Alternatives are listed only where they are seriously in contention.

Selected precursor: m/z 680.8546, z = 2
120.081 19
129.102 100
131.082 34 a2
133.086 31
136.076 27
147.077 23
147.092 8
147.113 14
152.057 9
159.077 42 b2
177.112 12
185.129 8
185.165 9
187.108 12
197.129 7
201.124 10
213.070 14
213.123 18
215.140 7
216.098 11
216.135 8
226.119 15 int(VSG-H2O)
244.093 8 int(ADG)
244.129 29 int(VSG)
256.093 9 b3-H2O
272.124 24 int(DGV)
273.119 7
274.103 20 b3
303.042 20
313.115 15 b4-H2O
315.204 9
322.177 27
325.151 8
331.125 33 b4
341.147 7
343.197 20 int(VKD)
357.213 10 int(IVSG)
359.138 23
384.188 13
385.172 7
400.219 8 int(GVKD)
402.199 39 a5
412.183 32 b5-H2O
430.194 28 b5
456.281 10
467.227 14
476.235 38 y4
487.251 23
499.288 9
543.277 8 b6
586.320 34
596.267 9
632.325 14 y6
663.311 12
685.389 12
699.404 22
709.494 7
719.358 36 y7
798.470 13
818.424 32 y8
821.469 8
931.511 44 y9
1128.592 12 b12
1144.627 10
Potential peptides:
1. SADGVIVSGVKDVD (0.99)
Chemical formula: C57H97N15O23; Mass error: +4.8 ppm; Bonds covered: 9 of 13; Neutral mass: 1359.695 Da; Termini: one end was not made by the enzyme; Residues the ladder does not order: S1-A2, G9-V10, K11-D12, V13-D14

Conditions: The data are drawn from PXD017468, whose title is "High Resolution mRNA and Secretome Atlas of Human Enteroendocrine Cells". The material is from Homo sapiens. The protein sample was treated with trypsin for digestion. The instrument was Q Exactive HF, and the fragmentation method was HCD.